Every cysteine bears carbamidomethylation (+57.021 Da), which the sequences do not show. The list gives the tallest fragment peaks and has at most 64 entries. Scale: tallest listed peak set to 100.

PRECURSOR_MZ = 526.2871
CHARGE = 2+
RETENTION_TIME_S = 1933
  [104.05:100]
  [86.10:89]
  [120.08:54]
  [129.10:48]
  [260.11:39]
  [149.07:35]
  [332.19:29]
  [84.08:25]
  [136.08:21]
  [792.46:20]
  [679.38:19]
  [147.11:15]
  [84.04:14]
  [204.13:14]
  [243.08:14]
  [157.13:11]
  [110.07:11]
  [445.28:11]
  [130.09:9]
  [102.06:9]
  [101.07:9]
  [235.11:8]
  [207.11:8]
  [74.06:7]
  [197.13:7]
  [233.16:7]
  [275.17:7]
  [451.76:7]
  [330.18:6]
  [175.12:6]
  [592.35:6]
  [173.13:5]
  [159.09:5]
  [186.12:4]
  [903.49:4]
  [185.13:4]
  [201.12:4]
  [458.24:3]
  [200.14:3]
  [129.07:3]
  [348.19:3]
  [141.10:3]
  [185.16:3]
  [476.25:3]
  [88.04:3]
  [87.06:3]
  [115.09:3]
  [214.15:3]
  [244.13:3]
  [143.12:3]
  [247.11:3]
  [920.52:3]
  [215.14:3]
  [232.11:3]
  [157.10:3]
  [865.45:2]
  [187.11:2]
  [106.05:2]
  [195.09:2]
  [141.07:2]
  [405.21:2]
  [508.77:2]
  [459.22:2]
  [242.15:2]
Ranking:
- MQISFIGAGK, probability 99%
Mods: none | Elemental formula: C47H78N12O13S | Calculated monoisotopic mass: 1050.5532 Da | Precursor mass error: +6.1 ppm | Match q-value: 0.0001
Ion assignments:
m/z 104.05: M immonium
m/z 86.10: L/I immonium
m/z 120.08: F immonium
m/z 129.10: y1-H2O
m/z 260.11: b2
m/z 332.19: y4
m/z 84.08: K-NH3 immonium
m/z 792.46: y8
m/z 679.38: y7
m/z 147.11: y1
m/z 84.04: Q-NH3 immonium
m/z 204.13: y2
m/z 243.08: b2-NH3
m/z 445.28: y5
m/z 130.09: y1-NH3
m/z 101.07: Q immonium
m/z 235.11: int SF
m/z 207.11: int SF-CO
m/z 275.17: y3
m/z 451.76: y9-H2O 2+
m/z 330.18: int ISF-H2O
m/z 592.35: y6
m/z 173.13: int IS-CO
m/z 186.12: y2-H2O
m/z 903.49: y9-NH3
m/z 201.12: int IS
m/z 129.07: int GA
m/z 348.19: int ISF
m/z 476.25: int QISF
m/z 214.15: int QI-CO
m/z 920.52: y9
m/z 232.11: a2
m/z 187.11: y2-NH3
m/z 405.21: int SFIG
m/z 242.15: int QI

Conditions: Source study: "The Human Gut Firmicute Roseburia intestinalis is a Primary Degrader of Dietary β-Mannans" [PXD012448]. The origin of the sample is Roseburia intestinalis L1-82. Sample details: strain: L1-82; genome: PRJNA30005; medium: YCFA with 0.5% glucose; time: mid-exponential phase. Cleaved with trypsin. The spectra come from Q Exactive, and fragmentation was by HCD.